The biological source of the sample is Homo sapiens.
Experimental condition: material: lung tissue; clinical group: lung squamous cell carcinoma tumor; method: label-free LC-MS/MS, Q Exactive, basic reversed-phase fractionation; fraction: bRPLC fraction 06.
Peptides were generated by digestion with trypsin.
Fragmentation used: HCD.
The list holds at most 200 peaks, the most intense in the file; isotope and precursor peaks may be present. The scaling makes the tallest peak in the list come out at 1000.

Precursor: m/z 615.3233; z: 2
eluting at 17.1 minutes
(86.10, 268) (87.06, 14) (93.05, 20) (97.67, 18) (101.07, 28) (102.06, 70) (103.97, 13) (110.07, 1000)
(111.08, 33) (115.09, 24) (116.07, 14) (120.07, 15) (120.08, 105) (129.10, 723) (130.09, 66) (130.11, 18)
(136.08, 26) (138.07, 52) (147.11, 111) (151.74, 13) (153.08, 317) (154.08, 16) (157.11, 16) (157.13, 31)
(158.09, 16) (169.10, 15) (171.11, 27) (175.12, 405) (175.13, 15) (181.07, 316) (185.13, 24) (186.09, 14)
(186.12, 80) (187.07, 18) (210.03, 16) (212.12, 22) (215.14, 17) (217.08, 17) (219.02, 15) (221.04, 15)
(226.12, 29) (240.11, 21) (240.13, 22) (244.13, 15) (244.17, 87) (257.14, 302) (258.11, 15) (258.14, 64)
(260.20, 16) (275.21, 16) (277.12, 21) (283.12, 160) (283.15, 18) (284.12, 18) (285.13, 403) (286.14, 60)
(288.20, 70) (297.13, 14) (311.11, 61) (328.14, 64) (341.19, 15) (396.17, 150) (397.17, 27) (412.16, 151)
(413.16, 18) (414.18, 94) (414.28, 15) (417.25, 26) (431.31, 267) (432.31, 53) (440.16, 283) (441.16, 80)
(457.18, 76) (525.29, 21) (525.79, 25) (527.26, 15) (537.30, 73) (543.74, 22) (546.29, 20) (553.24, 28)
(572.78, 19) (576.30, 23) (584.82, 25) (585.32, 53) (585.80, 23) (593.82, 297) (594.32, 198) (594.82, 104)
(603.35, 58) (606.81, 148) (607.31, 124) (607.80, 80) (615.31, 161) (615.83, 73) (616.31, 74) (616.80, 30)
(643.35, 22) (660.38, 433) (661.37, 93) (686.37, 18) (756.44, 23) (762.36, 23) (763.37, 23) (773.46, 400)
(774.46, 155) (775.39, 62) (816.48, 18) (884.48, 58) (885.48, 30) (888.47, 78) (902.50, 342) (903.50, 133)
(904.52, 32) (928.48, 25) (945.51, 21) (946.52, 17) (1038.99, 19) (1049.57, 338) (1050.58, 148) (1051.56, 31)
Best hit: (+43.01)-HFELGGDKKR (0.99)
Mods: carbamylation on the N-terminus; Calculated mass: 1228.6313 Da; Mass error: +0.6 ppm; Matched intensity: 50%; Measured neutral mass: 1228.632 Da; Residues the ladder does not order: G6-D7
Marked peaks:
imm(L/I): 86.10
imm(E): 102.06
imm(H): 110.07
imm(H) isotope: 111.08
imm(F): 120.08
a1+: 153.08
a1+ isotope: 154.08
y1-H2O+: 157.11
y1-NH3+: 158.09
internal LG: 171.11
y1+: 175.12
b1+: 181.07
internal DK: 244.13
internal FE: 277.12
b2+: 328.14
y3-NH3+: 414.28
y3+: 431.31
y3+ isotope: 432.31
b3+: 457.18
y9++: 525.29
y9++ isotope: 525.79
y5+: 603.35
precursor-NH3++: 606.81
y6-NH3+: 643.35
y6+: 660.38
y7-NH3+: 756.44
y7+: 773.46
y7+ isotope: 774.46
y8-H2O+: 884.48
y8-NH3+: 885.48
y8+: 902.50
y8+ isotope: 903.50
y8+ 2nd isotope: 904.52
y9+: 1049.57
y9+ isotope: 1050.58